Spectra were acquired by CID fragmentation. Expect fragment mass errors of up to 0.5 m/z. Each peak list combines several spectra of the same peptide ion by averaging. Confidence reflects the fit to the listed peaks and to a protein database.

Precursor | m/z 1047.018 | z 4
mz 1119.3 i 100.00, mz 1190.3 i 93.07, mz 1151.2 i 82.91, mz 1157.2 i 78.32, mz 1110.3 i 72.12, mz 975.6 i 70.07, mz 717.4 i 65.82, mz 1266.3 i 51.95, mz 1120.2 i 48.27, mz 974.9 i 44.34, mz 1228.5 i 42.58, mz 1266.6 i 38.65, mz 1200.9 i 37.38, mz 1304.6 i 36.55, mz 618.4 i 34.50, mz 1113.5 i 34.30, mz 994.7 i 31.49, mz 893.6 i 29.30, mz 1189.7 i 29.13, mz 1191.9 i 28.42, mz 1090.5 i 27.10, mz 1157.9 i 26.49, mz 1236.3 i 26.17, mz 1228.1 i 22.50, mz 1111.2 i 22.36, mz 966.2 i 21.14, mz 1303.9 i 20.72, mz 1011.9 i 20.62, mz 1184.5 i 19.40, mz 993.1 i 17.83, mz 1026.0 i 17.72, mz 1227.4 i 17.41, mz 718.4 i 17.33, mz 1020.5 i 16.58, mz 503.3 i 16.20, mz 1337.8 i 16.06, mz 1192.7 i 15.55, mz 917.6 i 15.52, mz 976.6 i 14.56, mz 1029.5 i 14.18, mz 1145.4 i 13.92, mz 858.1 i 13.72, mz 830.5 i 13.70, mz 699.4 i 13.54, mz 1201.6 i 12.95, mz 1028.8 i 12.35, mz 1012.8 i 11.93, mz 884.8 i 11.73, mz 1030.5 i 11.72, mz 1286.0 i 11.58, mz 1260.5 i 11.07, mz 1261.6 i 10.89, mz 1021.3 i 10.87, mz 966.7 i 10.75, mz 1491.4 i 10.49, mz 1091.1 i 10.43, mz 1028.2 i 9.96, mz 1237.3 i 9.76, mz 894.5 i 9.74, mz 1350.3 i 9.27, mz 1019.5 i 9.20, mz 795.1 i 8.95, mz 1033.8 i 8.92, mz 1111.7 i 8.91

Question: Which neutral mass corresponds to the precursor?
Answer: Result 4184.043 Da; calc: (m/z − 1.00728) × 4.

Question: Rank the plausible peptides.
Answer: KLYPSESYLQNYEVAYPDC[Carbamidomethyl]SPIHLISEASLVDLNTR
Probability correct: 99%
Also possible: none

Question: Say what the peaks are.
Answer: 503.3 [y4], 618.4 [y5], 717.4 [y6], 830.5 [y7], 917.6 [y8], 1119.3 [y20 2+], 1200.9 [y21 2+], 1236.3 [y22 2+], 1286.0 [y23 2+], 1350.3 [y24 2+], 993.1 [y26 3+], 858.1 [b14 2+], 893.6 [b15 2+], 974.9 [b16 2+], 1491.4 [b25 2+], 994.7 [b25 3+], 1090.5 [b28 3+], 1157.2 [b30 3+], 1190.3 [b31 3+], 1266.3 [b33 3+], 699.4 [y6-H2O], 1228.5 [b32 3+ or y32 3+]

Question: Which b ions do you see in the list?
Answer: b14, b15, b16, b25, b28, b30, b31 and b33.

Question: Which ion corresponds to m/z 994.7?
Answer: The peak at m/z 994.7 belongs to b25 3+, i.e. the first 25 residues (KLYPSESYLQNYEVAYPDCSPIHLI), charge 3+.